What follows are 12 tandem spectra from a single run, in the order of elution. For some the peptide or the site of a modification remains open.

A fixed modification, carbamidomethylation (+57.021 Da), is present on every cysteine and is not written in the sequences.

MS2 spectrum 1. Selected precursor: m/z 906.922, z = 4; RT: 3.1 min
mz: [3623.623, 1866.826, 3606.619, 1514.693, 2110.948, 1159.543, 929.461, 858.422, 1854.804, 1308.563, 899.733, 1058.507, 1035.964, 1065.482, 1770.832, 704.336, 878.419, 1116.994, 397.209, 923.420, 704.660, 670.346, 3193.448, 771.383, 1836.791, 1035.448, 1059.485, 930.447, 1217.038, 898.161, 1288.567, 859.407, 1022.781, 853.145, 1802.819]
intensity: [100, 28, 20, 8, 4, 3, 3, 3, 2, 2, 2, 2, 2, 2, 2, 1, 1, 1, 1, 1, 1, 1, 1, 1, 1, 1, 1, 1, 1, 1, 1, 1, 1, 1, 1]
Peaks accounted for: no assignments
Candidates: no peptide assigned

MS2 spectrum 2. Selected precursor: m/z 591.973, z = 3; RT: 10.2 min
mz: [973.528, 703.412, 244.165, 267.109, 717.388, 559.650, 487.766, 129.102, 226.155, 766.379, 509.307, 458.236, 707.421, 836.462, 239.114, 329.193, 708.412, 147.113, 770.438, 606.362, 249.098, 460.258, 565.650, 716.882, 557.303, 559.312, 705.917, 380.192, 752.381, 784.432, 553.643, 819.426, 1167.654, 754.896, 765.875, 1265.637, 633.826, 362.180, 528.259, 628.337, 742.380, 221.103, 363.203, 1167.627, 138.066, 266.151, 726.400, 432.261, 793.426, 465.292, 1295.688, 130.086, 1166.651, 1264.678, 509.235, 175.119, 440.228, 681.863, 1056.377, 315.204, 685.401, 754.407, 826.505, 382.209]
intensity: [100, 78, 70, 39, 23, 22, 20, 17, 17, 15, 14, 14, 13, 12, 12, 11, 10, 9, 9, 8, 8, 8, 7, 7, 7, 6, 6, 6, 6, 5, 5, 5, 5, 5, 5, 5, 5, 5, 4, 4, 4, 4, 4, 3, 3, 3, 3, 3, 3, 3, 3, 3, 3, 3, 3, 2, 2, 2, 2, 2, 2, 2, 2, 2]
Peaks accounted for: no assignments
Candidates: none found

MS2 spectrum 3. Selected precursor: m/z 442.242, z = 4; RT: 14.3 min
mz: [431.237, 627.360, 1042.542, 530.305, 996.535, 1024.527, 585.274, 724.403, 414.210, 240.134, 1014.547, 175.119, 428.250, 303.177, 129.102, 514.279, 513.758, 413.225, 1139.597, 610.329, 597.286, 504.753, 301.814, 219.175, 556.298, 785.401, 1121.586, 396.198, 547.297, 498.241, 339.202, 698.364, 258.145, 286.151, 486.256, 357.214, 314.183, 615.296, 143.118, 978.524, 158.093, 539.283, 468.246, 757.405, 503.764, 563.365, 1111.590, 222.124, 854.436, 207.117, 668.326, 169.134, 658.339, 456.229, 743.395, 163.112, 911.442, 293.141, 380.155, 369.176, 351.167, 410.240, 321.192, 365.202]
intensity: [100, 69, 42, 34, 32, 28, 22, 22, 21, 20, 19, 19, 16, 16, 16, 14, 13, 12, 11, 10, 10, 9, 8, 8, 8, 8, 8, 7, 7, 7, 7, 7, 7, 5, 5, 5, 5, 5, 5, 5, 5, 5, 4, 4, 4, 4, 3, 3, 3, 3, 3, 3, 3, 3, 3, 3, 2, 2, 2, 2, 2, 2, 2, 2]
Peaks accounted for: no assignments
Candidates: unidentified

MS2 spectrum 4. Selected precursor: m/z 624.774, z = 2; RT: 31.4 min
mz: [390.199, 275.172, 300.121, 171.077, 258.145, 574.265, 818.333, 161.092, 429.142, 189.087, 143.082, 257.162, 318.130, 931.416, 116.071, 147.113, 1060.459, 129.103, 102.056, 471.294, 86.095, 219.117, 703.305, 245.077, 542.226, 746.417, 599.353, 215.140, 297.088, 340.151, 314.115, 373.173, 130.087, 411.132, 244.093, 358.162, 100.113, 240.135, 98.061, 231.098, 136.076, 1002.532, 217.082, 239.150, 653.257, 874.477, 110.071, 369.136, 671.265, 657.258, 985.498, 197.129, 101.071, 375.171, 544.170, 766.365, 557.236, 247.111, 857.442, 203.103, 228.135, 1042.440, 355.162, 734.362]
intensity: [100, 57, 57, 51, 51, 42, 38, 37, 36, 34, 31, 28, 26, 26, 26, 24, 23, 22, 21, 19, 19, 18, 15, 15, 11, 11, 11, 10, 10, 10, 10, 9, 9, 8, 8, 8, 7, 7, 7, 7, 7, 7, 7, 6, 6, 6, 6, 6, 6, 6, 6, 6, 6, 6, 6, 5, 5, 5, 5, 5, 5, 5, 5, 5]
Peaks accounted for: no assignments
Candidates: unassigned

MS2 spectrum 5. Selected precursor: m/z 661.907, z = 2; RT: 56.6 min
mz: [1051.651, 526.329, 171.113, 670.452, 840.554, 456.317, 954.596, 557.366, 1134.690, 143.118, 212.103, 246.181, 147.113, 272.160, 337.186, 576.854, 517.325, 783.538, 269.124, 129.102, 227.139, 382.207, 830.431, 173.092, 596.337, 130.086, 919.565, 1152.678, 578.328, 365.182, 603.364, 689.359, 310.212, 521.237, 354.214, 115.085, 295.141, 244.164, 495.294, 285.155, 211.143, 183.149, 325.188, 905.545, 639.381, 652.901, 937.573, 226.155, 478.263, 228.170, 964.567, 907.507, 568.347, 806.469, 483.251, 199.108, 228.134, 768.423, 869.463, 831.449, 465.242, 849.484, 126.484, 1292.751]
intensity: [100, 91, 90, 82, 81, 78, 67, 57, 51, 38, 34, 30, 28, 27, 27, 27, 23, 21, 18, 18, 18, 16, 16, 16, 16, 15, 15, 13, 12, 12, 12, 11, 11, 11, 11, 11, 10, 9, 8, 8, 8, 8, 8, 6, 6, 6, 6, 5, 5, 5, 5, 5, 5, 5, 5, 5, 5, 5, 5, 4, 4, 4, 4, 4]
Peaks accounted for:
147.11	y1 +K
246.18	y2 +V
456.32	y4 +IP
639.38	b6
768.42	b7 +E
129.10	y1-H2O
130.09	y1-NH3
228.17	y2-H2O
849.48	b8-H2O
652.90	precursor-H2O(2+)
Candidates: {"KLQPATEVIPVK": 0.65}

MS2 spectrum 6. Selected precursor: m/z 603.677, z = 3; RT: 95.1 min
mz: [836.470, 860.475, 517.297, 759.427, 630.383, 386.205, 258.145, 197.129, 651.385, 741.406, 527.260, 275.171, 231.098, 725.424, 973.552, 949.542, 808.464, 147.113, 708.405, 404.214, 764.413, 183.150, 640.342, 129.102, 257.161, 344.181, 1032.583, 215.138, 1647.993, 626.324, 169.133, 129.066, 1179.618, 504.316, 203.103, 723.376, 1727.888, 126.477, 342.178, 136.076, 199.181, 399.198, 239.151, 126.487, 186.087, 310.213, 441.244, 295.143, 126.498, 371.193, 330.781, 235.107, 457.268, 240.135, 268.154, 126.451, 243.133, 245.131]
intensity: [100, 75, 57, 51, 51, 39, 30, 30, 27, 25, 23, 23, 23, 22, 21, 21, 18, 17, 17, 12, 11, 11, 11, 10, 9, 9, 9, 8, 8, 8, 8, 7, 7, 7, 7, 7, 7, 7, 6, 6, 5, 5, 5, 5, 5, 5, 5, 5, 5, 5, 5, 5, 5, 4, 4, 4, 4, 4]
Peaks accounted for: no assignments
Candidates: unidentified

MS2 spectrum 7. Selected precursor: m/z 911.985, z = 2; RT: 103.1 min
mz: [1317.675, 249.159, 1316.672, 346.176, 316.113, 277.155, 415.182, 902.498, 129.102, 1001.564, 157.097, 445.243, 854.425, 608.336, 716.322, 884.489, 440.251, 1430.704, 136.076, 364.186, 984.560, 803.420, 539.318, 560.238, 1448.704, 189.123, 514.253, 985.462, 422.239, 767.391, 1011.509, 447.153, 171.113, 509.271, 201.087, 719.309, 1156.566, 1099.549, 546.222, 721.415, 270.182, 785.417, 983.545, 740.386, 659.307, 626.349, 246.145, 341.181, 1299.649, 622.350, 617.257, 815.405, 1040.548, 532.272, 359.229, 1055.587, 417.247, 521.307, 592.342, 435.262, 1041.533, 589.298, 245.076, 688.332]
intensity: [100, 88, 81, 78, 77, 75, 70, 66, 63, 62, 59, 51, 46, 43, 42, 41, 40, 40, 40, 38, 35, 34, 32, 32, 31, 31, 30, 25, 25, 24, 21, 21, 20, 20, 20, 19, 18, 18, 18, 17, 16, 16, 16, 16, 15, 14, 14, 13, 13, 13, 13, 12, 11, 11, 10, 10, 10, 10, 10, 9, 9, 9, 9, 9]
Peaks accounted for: no assignments
Candidates: none found

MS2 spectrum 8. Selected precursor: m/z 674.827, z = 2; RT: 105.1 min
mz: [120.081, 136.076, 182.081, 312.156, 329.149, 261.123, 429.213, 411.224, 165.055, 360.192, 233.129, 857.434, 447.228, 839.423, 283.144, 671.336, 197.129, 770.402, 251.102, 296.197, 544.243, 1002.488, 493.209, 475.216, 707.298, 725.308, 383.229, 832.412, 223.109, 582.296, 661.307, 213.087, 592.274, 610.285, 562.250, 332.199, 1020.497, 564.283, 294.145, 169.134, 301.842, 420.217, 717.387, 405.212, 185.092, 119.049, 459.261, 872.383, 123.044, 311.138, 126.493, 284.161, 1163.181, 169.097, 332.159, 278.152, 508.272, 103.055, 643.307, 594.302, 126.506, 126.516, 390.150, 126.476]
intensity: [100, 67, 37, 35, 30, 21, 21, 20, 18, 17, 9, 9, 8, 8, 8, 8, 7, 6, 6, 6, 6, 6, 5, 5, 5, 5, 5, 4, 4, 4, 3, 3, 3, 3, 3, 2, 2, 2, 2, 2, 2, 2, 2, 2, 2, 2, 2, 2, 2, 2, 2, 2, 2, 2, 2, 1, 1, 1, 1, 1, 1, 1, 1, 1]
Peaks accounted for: no assignments
Candidates: no confident match

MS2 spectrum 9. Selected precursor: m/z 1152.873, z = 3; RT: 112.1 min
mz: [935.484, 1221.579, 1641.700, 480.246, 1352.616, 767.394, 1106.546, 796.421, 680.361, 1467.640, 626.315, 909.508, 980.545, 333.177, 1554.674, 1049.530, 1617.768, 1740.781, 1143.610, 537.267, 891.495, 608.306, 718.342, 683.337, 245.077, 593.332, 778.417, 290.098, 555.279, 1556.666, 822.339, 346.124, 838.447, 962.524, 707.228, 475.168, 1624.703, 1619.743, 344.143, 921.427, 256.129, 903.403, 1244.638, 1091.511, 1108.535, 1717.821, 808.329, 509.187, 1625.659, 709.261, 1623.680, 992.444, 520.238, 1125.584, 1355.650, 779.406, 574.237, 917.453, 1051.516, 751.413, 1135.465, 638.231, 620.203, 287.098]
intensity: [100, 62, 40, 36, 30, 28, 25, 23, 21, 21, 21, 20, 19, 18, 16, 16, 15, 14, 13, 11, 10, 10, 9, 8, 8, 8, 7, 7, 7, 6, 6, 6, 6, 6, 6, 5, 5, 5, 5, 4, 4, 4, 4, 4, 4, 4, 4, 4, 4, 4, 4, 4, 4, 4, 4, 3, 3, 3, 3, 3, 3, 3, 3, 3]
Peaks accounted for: no assignments
Candidates: no confident match
Some peaks fit a peptide that may have been co-isolated: ASEGPLAGILAYTEDEVVSSDMNGNPASSIFDAK (3+, m/z 1152.54): y3 333.18, y4 480.25, b6 555.28, y5 593.33, b7 626.32, y6 680.36, b8 683.34, y7 767.39, b9 796.42, b10 909.51, y9 935.48, b11 980.55, y10 1049.53, y11 1106.55, b12 1143.61, b16 1617.77

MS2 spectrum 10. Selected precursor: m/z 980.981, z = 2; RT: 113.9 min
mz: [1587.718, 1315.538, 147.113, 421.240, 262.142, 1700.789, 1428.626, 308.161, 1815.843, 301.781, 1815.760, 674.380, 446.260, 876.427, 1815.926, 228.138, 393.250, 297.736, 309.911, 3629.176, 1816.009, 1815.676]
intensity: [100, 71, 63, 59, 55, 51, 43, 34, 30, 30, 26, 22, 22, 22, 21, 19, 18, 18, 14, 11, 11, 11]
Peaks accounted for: no assignments
Candidates: no reliable match

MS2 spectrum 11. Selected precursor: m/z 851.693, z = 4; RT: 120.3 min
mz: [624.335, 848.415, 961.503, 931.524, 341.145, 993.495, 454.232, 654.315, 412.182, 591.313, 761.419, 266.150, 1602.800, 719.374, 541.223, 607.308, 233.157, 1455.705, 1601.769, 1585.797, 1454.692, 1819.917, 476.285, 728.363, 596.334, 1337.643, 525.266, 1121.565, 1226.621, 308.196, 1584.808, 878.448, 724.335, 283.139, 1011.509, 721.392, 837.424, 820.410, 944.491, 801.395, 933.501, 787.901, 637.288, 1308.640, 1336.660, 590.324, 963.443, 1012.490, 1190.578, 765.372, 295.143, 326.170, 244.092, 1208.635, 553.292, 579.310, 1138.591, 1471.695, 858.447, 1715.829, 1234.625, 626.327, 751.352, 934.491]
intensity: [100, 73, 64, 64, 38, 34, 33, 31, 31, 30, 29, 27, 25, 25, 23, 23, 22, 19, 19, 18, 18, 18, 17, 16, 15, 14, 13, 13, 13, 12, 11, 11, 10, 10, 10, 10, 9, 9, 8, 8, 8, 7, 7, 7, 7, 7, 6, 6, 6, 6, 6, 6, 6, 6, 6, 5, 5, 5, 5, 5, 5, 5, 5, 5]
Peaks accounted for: no assignments
Candidates: not identified

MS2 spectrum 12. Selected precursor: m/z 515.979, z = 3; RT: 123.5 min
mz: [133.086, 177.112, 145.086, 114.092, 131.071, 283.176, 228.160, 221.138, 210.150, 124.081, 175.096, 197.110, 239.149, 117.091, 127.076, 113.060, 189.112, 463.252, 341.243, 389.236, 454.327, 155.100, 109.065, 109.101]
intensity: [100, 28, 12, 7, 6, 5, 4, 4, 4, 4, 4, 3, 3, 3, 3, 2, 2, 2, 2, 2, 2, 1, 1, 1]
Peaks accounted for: no assignments
Candidates: no confident match

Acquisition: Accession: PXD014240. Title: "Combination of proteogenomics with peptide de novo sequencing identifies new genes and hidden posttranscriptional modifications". Material from Sordaria macrospora was analysed. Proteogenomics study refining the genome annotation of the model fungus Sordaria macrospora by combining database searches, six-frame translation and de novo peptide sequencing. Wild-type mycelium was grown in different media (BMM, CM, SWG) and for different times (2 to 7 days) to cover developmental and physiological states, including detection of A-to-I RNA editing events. The sample: strain: R19027 (wild type); genotype: wild type; genome: PRJNA391581; material: mycelium; time: 7 days; medium: BMM liquid medium; method: trypsin digestion, pH 8. Digestion was done with trypsin.